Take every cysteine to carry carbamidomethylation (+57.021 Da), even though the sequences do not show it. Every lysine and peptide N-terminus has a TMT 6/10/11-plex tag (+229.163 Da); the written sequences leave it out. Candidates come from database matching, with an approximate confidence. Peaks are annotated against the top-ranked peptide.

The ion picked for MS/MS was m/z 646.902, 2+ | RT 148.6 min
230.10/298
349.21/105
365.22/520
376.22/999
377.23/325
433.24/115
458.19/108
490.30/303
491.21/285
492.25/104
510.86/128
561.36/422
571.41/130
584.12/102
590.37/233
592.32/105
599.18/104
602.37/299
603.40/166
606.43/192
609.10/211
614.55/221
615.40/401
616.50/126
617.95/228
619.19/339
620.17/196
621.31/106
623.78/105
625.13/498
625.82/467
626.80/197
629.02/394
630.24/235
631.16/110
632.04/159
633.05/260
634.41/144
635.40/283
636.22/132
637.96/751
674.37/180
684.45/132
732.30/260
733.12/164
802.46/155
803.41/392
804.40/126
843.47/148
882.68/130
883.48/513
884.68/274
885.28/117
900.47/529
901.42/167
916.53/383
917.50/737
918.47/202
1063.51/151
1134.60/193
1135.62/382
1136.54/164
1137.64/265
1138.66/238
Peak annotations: 376.22 is y1, 619.19 is y3, 732.30 is y4, 803.41 is y5, 916.53 is y6, 490.30 is b2, 561.36 is b3, 674.37 is b4, 802.46 is b5, 917.50 is b6, 900.47 is b6-NH3, 349.21 is a1, 637.96 is parent-H2O 2+, 804.40 is y5 iso1, 901.42 is b6-NH3 iso1, 918.47 is b6 iso1
Shortlist: {"FLALQDK": "almost certain"}
Bonds covered: 6 of 6; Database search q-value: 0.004; Taxon: Mus musculus; Stretches of unproven order: none

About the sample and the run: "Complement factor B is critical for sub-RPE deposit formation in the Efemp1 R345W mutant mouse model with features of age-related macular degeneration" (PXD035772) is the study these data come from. The sample was prepared from Mus musculus. The peptides result from digestion with trypsin. Fragmentation: CID; instrument: Orbitrap Fusion Lumos. MS2 resolution: low (0.5 m/z tolerance).